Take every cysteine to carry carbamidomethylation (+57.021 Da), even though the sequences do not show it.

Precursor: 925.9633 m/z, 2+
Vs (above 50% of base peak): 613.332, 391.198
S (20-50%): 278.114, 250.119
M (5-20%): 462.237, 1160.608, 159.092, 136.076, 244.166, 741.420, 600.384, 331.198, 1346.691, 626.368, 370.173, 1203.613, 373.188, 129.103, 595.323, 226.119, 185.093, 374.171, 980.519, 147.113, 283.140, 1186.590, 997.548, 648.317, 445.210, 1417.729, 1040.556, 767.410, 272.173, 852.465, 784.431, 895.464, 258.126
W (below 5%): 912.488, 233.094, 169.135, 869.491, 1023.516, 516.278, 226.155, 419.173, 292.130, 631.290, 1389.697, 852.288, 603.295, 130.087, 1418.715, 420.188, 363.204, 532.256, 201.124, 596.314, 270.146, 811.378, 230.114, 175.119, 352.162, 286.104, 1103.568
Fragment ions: 147.11 [y1 +K], 244.17 [y2 +P], 331.20 [y3 +S], 516.28 [y5 +GQ], 613.33 [y6 +P], 784.43 [y7 +K[+43.0058]], 912.49 [y8 +Q], 1040.56 [y9 +Q], 1203.61 [y10 +Y], 1389.70 [y11 +W], 278.11 [b2 +NY], 391.20 [b3 +L], 462.24 [b4 +A], 648.32 [b5 +W], 811.38 [b6 +Y], 129.10 [y1-H2O], 130.09 [y1-NH3], 226.16 [y2-H2O], 595.32 [y6-H2O], 767.41 [y7-NH3], 895.46 [y8-NH3], 1023.52 [y9-NH3], 1186.59 [y10-NH3], 373.19 [b3-H2O], 374.17 [b3-NH3], 445.21 [b4-NH3], 631.29 [b5-NH3], 250.12 [a2], 363.20 [a3], 185.09 [int(SP)], 258.13 [int(AW)], 283.14 [int(PGQ)], 292.13 [int(YQ)], 370.17 [int(PGQS)], 420.19 [int(YQQ)], 136.08 [immonium Y], 159.09 [immonium W]
Best match: NYLAWYQQK[+43.0058]PGQSPK
P(correct): 90%
Formula: C85H123N23O24
Calculated monoisotopic mass: 1849.9111 Da
Precursor mass error: +0.5 ppm
Intensity explained: 75%
Neutral mass: 1849.912 Da
Order not shown by the fragments: N1-Y2, G11-Q12

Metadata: Proteolysis: trypsin. Spectra were acquired by HCD fragmentation; the instrument was Q Exactive HF.